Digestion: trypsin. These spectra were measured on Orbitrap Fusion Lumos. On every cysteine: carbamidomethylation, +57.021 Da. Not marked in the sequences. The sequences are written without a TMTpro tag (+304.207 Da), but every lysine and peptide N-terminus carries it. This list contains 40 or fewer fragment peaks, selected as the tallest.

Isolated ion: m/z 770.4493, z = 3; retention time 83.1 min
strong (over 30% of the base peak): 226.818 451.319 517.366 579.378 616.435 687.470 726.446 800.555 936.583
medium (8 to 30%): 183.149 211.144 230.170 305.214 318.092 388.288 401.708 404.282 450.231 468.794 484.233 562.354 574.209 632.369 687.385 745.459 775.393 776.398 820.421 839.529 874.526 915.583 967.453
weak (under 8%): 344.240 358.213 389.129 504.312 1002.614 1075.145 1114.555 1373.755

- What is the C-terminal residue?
  K, that is, lysine.

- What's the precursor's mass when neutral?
  The expression (m/z − 1.00728) × 3 evaluates to 2308.326 Da.

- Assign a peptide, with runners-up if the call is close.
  {"VIVAIN[Deamidated]SDANAPIFQK": "98%"}

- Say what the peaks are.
  451.319 = y1 +K | 579.378 = y2 +Q | 726.446 = y3 +F | 839.529 = y4 +I | 936.583 = y5 +P | 468.794 = y5²⁺ | 504.312 = y6²⁺ +A | 404.282 = b1 +V | 517.366 = b2 +I | 616.435 = b3 +V | 687.470 = b4 +A | 800.555 = b5 +I | 915.583 = b6 +N[Deamidated] | 1002.614 = b7 +S | 1373.755 = b11 | 562.354 = y2-NH3 | 183.149 = internal PI-CO | 211.144 = internal PI | 318.092 = internal N[Deamidated]SD | 358.213 = internal PIF | 389.129 = internal N[Deamidated]SDA | 305.214 = cleaved tag

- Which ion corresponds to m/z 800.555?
  The ion observed at m/z 800.555 is b5. It represents the first 5 residues (VIVAI), charge 1+.

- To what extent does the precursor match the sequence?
  With a calculated m/z of 770.4502, the error comes to -1.2 ppm.